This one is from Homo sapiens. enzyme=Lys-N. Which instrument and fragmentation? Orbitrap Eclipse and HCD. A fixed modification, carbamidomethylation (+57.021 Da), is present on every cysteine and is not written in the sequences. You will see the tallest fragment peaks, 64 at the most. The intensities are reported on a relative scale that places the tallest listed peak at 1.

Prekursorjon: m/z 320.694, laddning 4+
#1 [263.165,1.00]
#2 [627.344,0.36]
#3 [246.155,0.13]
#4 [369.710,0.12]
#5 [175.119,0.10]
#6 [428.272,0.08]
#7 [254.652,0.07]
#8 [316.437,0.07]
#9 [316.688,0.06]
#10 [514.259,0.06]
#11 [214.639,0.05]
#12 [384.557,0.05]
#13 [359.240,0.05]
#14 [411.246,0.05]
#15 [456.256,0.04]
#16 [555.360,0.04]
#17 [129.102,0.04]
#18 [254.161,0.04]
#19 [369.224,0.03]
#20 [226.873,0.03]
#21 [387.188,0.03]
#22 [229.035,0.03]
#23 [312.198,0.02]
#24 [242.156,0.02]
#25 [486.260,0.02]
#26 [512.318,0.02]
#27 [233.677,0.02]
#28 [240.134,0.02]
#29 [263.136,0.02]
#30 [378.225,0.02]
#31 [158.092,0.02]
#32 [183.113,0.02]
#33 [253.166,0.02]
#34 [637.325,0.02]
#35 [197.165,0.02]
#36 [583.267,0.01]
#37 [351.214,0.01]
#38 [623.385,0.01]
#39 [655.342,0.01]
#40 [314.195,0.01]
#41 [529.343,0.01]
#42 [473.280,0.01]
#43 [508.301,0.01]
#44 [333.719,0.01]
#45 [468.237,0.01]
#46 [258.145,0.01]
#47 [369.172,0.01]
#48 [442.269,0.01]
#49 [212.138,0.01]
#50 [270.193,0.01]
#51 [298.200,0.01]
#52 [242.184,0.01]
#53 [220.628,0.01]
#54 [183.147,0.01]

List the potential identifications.
KIRIEDPPRR, probability 0.99

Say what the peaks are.
158.092 (y1-NH3); 175.119 (y1); 214.639 (y3^2+); 242.184 (b2); 254.161 (PR internal); 254.652 (y4-NH3^2+); 263.165 (y4^2+); 270.193 (IR internal); 312.198 (b5-NH3^2+); 314.195 (y2-NH3); 316.437 (parent-NH3^4+); 316.688 (parent-NH3^4+ 13C); 351.214 (PPR internal); 369.224 (b9^3+); 369.710 (b6-NH3^2+); 378.225 (b6^2+); 384.557 (y9^3+); 411.246 (y3-NH3); 428.272 (y3); 508.301 (y4-NH3); 512.318 (IRIE internal); 514.259 (RIED internal); 623.385 (b5-NH3)

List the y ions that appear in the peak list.
y1, y3, y4 and y9.

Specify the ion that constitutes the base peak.
Peak at m/z 263.165, assigned y4^2+: the last 4 residues (PPRR), charge 2+.